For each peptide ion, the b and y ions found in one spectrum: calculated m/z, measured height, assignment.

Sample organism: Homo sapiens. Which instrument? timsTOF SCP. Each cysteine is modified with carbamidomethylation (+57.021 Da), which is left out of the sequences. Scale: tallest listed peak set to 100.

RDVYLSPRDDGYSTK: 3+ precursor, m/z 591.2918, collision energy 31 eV
  (647.351 100) (b5)
  (719.341 99) (b12^2)
  (637.810 95) (b11^2)
  (551.786 94) (b9^2)
  (619.804 84) (y11^2)
  (609.299 76) (b10^2)
  (762.857 72) (b13^2)
  (813.381 65) (b14^2)
  (534.267 57) (b4)
  (555.277 57) (y5)

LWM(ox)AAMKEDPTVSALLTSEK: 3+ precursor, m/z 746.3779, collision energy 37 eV
  (824.927 100) (y15^2)
  (947.541 69) (y9)
  (690.403 63) (y6)
  (464.235 48) (y4)
  (848.472 36) (y8)
  (589.280 22) (b5)

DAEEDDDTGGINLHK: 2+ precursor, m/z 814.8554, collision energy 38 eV
  (560.183 100) (b5)
  (738.426 92) (y7)
  (445.157 73) (b4)
  (790.237 73) (b7)
  (284.172 70) (y2)
  (839.473 67) (y8)
  (681.404 65) (y6)
  (316.114 63) (b3)
  (954.500 61) (y9)
  (511.299 57) (y4)
  (675.210 57) (b6)
  (1069.527 50) (y10)
  (1313.597 44) (y12)
  (1005.328 43) (b10)
  (1232.455 43) (b12)
  (891.285 39) (b8)
  (624.383 24) (y5)
  (1184.554 18) (y11)

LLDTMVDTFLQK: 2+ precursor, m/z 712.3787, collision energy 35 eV
  (443.250 100) (b4)
  (227.175 72) (b2)
  (342.202 61) (b3)
  (275.171 59) (y2)
  (1197.582 50) (y10)
  (388.255 49) (y3)
  (574.291 49) (b5)
  (981.507 46) (y8)
  (751.398 44) (y6)
  (850.467 41) (y7)
  (1082.555 32) (y9)
  (636.372 20) (y5)

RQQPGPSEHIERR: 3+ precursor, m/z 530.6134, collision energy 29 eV
  (355.706 100) (y5^2)
  (567.300 58) (b5)
  (413.226 56) (b3)
  (589.307 51) (y10^2)
  (630.310 47) (b11^2)
  (573.347 46) (y4)
  (717.366 42) (y12^2)
  (509.247 41) (b9^2)
  (1017.486 41) (b9)
  (331.220 40) (y2)
  (512.270 36) (y8^2)
  (751.385 28) (b7)
  (880.427 26) (b8)
  (708.361 21) (b12^2)

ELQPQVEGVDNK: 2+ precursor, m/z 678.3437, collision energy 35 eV
  (243.134 100) (b2)
  (888.442 92) (y8)
  (760.384 87) (y7)
  (532.273 77) (y5)
  (661.315 59) (y6)
  (985.495 39) (y9)
  (824.415 33) (b7)

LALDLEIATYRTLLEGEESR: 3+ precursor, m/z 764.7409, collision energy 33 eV
  (762.886 100) (y13^2)
  (858.483 93) (b15^2)
  (676.844 92) (y11^2)
  (998.005 90) (y17^2)
  (630.353 87) (b11^2)
  (298.213 85) (b3)
  (819.384 84) (y7)
  (819.428 80) (y14^2)
  (727.368 78) (y12^2)
  (940.492 77) (y16^2)
  (883.950 74) (y15^2)
  (413.239 72) (b4)
  (526.324 70) (b5)
  (839.487 70) (b8)
  (737.419 67) (b13^2)
  (768.450 67) (b7)
  (706.300 62) (y6)
  (391.194 59) (y3)
  (1054.547 58) (y18^2)
  (577.258 57) (y5)
  (262.151 41) (y2)
  (1033.516 39) (y9)
  (655.366 38) (b6)
  (1090.066 33) (y19^2)

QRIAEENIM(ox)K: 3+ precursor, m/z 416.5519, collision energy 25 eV
  (407.232 100) (y3)
  (235.148 83) (b4^2)
  (398.251 68) (b3)
  (779.360 67) (y6)
  (469.288 57) (b4)
  (841.416 54) (b7)
  (727.373 48) (b6)
  (650.318 42) (y5)
  (294.148 41) (y2)
  (598.331 36) (b5)
  (299.669 29) (b5^2)
  (521.275 6) (y4)

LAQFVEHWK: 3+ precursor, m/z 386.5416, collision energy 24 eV
  (845.430 100) (y6)
  (522.767 87) (y8^2)
  (487.248 81) (y7^2)
  (333.192 70) (y2)
  (698.362 65) (y5)
  (349.685 59) (y5^2)
  (423.219 56) (y6^2)
  (470.251 46) (y3)
  (559.324 42) (b5)
  (599.294 32) (y4)

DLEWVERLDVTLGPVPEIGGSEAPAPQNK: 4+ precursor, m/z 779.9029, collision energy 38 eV
  (1156.563 100) (b9)
  (229.118 93) (b2)
  (578.785 87) (b9^2)
  (725.394 79) (y7)
  (697.849 76) (y14^2)
  (486.267 73) (y4)
  (654.357 14) (y6)
  (1485.746 13) (b28^2)

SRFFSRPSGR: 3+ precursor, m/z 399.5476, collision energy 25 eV
  (416.225 100) (y4)
  (391.209 77) (b3)
  (477.251 75) (y8^2)
  (483.251 62) (b8^2)
  (244.140 53) (b2)
  (319.172 43) (y3)
  (511.762 40) (b9^2)
  (538.277 40) (b4)
  (403.717 32) (y7^2)
  (555.302 26) (y9^2)
  (625.309 24) (b5)
  (781.410 21) (b6)

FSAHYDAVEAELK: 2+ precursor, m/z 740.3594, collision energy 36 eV
  (1037.515 100) (y9)
  (460.277 78) (y4)
  (792.331 77) (b7)
  (260.197 73) (y2)
  (606.267 70) (b5)
  (1020.442 68) (b9)
  (1091.479 65) (b10)
  (443.204 62) (b4)
  (589.319 58) (y5)
  (874.452 35) (y8)

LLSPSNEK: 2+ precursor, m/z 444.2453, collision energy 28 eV
  (774.399 100) (y7)
  (477.230 96) (y4)
  (574.283 87) (y5)
  (276.155 77) (y2)
  (661.315 67) (y6)
  (390.198 64) (y3)
  (314.207 58) (b3)